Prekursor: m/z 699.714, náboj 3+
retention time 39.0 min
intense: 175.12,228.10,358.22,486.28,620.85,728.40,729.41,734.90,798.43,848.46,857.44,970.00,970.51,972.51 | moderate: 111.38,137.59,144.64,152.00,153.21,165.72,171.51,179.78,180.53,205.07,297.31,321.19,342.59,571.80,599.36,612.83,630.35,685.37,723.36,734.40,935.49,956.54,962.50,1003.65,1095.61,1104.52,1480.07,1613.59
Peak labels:
175.12	y1
798.43	b11²⁺
486.28	b2
620.85	y10²⁺
729.41	y6
358.22	b1
857.44	b5
728.40	b4
734.90	b10²⁺ M+1
630.35	y5
599.36	b3
1095.61	y9-NH3
685.37	y11²⁺
734.40	b10²⁺
956.54	y8
Ranking: {"[TMT6plex]-QQIEEQRVQVQVVER": 0.99}
PTMs: a TMT 6/10/11-plex tag on the N-terminus | Elemental formula: C86[13C]4H154N27[15N]O29 | Monoisotopic mass: 2096.1541 Da | Explained intensity: 47% | Bond coverage: 10 of 14 | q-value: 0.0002 | From protein: Flotillin-1 (Flot1, O08917) | Position in protein: 247-261 | Observed mass: 2096.120 Da

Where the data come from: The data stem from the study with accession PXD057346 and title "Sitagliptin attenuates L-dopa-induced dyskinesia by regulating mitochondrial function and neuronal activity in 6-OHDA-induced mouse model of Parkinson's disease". Material from Mus musculus was analysed. The peptides come from proteins digested with trypsin. Measured on Orbitrap Exploris 240 (HCD).